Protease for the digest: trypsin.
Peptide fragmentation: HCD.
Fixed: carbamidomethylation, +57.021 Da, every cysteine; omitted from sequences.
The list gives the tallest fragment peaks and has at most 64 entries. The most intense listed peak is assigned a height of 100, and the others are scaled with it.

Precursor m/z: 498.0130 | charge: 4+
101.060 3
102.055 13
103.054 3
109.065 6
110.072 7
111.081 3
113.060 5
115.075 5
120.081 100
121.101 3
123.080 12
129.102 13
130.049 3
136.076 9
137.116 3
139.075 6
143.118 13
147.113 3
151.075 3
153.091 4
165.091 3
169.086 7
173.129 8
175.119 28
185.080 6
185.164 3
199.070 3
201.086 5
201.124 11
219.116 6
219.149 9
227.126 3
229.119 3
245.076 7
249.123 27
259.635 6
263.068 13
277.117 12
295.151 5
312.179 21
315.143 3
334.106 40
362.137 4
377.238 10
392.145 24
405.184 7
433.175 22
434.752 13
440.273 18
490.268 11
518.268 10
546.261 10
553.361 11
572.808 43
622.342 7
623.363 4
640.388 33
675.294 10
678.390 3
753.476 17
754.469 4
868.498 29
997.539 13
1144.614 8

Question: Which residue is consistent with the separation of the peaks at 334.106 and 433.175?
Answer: Subtraction gives 99.069, which matches the residue mass of valine (V) (99.068).

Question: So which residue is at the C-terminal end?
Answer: R, arginine.

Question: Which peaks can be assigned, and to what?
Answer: 175.119 is y1+; 312.179 is y2+; 440.273 is y3+; 553.361 is y4+; 640.388 is y5+; 753.476 is y6+; 377.238 is y6++; 868.498 is y7+; 434.752 is y7++; 997.539 is y8+; 1144.614 is y9+; 572.808 is y9++; 622.342 is y10++; 334.106 is b3+; 433.175 is b4+; 546.261 is b5+; 675.294 is b6+; 295.151 is y2-NH3+; 623.363 is y5-NH3+; 490.268 is y8-H2O++; 173.129 is internal-LS-CO; 201.086 is internal-EA; 201.124 is internal-LS; 229.119 is internal-DL; 245.076 is internal-ED; 249.123 is internal-FE-CO; 263.068 is internal-DM[+15.9949]; 277.117 is internal-FE; 362.137 is internal-DM[+15.9949]V; 392.145 is internal-FED; 102.055 is E immonium; 110.072 is H immonium; 120.081 is F immonium

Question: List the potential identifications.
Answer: {"ADM[+15.9949]VIEAVFEDLSLKHR": "high, 99%"}

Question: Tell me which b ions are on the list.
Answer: b3, b4, b5 and b6.